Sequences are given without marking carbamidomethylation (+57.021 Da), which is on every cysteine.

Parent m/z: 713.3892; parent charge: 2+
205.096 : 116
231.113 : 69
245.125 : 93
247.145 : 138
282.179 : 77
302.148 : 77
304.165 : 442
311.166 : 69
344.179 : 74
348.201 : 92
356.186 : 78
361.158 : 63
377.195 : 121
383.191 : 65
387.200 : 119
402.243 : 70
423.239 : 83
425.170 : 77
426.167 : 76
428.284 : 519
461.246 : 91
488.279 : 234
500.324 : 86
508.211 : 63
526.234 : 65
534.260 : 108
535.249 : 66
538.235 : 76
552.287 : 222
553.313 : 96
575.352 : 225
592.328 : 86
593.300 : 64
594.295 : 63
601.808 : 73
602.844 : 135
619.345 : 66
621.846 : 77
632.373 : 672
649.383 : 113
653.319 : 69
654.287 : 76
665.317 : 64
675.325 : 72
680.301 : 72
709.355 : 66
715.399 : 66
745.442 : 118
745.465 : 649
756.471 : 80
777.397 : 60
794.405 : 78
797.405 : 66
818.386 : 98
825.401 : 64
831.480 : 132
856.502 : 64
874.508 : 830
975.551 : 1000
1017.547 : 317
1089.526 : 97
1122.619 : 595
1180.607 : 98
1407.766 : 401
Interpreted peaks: 975.551 = y9 | 874.508 = y8 | 632.373 = y6 | 745.465 = y7 | 1122.619 = y10 | 428.284 = y4 | 304.165 = b3 | 488.279 = y9++ | 575.352 = y5 | 552.287 = b5 | 247.145 = int. VF | 602.844 = y11-NH3++ | 205.096 = b2 | 794.405 = b7 | 282.179 = int. PIA | 302.148 = int. GFP | 344.179 = int. TEL | 856.502 = y8-H2O
Peptide matches:
1. FGVFTELGFPIAK (confidence 50%)
2. FGVFTEIGFPIAK (confidence 50%)

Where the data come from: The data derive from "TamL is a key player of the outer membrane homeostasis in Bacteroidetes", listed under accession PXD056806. The sample analysed here came from Flavobacterium johnsoniae. The sample: medium: CYE medium. Digested with trypsin. Acquisition was done on timsTOF Pro.